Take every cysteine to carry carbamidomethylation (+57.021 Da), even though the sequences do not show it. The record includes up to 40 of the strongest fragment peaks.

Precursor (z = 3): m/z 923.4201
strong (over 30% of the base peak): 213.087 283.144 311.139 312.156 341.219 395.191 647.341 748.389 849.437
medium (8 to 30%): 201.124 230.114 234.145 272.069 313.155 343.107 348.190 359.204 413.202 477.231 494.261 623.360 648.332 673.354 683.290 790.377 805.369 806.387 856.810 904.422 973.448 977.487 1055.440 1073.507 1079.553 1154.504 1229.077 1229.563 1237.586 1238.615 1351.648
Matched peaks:
| m/z | ion |
|---|---|
| 234.145 | y2 |
| 348.190 | y3 |
| 477.231 | y4 |
| 647.341 | y6 |
| 748.389 | y7 |
| 849.437 | y8 |
| 977.487 | y9 |
| 1351.648 | y13 |
| 790.377 | y15^2+ |
| 1229.563 | y22^2+ |
| 311.139 | b2 |
| 230.114 | y4-H2O^2+ |
| 283.144 | a2 |
| 312.156 | internal PDV |
Suggested sequence: YFPDVT[Phospho]VTWEVDGTTQTTGIENSK
Match confidence: uncertain
Could also be: YFPDVTVT[Phospho]WEVDGTTQTTGIENSK - outside chance; YFPDVTVTWEVDGT[Phospho]TQTTGIENSK - outside chance
Same sequence; the site is what is uncertain.
Neutral mass: 2767.238 Da

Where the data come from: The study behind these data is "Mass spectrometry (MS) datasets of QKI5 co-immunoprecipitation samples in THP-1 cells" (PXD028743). The material is from Homo sapiens. Experimental condition: strain: THP-1; material: nuclear lysate; treatment: anti-QKI5 immunoprecipitation. Peptides were generated by digestion with trypsin. Acquisition details: instrument Q Exactive, fragmentation HCD.